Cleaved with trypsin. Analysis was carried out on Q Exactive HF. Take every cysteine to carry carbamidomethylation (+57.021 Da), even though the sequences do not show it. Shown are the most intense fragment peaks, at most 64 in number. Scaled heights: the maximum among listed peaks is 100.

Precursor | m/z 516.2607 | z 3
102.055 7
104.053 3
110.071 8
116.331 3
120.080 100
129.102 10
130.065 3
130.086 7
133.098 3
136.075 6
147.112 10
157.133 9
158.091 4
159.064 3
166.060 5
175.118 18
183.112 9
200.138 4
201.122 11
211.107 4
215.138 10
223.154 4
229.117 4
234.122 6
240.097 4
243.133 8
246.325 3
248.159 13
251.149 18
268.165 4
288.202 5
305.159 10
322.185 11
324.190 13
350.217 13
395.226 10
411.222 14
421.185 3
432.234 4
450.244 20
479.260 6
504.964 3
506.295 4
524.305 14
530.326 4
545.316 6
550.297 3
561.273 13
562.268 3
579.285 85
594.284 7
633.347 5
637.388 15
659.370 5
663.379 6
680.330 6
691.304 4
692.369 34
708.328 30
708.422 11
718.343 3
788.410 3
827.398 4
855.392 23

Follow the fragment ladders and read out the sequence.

Since the precursor at m/z 516.2607 has charge 3+, its neutral mass is 1545.760 Da.

y ions, from the C-terminus, starting at water plus a proton (19.018):
y1 175.118: +156.100 = R
y2 322.185: +147.067 = F
y3 450.244: +128.059 = Q
y4 579.285: +129.041 = E
y5 692.369: +113.084 = L/I
Last y ion to MH+: 854.40 = unidentified residues

Take a proton (1.007) as the start and read the b series from the N-terminus:
b2 251.149: +250.142 = a gap, perhaps H + L/I
b3 350.217: +99.068 = V
b4 479.260: +129.043 = E
b5 594.284: +115.024 = D
b6 708.328: +114.044 = N
b7 855.392: +147.064 = F

These steps get as far as <250.142>VEDNFLEQFR, leaving the gaps open. Any L could be I.

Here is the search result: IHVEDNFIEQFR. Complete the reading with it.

250.142 = IH (calculated 250.143)
Peptide mass: 1545.758 Da (calculated).

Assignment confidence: very high, 99%
Peak identities:
120.080  Imm-F
579.285  y4
692.369  y5
708.328  b6
855.392  b7
450.244  y3
175.118  y1
251.149  b2
561.273  y4-H2O
350.217  b3
322.185  y2
201.122  internal-VE-CO
215.138  internal-IE-CO
305.159  y2-NH3
110.071  Imm-H
243.133  internal-IE
102.055  Imm-E
594.284  b5
680.330  a6
479.260  b4
158.091  y1-NH3
211.107  internal-VE-H2O
223.154  a2
827.398  a7
691.304  b6-NH3
432.234  y3-H2O
229.117  internal-VE